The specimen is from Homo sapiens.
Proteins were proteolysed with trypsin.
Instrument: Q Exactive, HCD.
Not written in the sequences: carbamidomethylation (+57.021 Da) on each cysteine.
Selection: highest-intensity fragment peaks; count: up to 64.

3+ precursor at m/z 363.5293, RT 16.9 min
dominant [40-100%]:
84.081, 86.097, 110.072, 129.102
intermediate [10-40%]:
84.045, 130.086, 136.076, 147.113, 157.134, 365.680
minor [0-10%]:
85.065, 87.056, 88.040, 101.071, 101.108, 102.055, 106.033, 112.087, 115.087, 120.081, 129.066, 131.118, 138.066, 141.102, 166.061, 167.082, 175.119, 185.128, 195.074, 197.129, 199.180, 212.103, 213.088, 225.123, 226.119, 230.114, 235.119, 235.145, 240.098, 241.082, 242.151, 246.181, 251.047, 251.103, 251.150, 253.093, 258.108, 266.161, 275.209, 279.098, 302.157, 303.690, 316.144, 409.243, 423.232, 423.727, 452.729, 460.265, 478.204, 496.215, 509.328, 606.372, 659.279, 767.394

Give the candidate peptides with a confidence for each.
- AIHDKDYVK (secure, 99%)

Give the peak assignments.
ion	m/z
immonium L/I	86.10
immonium K-NH3	84.08
y1-H2O	129.10
immonium H	110.07
a2	157.13
y1	147.11
y1-NH3	130.09
immonium Y	136.08
y7++	452.73
internal HD	253.09
y2	246.18
internal IH	251.15
immonium D	88.04
y3	409.24
y6	767.39
internal HDKD	496.22
immonium K	101.11
internal DY-CO	251.10
internal DY	279.10
y7+++	302.16
b2	185.13